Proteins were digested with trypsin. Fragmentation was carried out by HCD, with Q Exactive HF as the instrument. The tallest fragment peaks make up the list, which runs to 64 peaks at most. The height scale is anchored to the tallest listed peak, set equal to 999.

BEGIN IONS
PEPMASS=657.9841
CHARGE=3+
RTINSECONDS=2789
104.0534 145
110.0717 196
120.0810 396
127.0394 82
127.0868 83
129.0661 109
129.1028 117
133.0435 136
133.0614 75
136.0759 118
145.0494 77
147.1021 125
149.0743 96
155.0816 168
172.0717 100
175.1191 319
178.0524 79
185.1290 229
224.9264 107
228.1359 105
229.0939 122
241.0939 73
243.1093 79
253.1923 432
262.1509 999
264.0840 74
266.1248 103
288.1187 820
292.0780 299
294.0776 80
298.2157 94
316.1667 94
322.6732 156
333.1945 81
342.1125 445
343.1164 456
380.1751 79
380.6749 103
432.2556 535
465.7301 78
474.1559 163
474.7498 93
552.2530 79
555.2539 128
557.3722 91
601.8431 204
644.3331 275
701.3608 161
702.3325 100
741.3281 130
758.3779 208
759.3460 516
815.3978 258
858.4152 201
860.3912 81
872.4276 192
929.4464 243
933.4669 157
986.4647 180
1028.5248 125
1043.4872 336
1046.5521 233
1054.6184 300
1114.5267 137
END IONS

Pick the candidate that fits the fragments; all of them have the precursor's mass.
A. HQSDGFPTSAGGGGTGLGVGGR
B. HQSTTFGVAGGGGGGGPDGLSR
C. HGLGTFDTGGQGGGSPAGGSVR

B; HQSTTFGVAGGGGGGGPDGLSR. Count of matched b and y ions: 2 for A, 19 for B and 1 for C.

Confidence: 0.99
Labelled peaks: y2 (262.1509) | y4 (432.2556) | b7 (759.3460) | immonium F (120.0810) | b11 (1043.4872) | y1 (175.1191) | y6 (644.3331) | y9 (815.3978) | b9 (929.4464) | y8 (758.3779) | b8 (858.4152) | immonium H (110.0717) | y10 (872.4276) | b10 (986.4647) | int GP (155.0816) | y7 (701.3608) | y6++ (322.6732) | y14 (1114.5267) | b7-H2O (741.3281) | b5 (555.2539) | int GGGG (229.0939) | int AG (129.0661) | int GVA (228.1359) | b2 (266.1248) | int GGG (172.0717) | b6 (702.3325) | int GP-CO (127.0868) | b7++ (380.1751) | int AGGG (243.1093)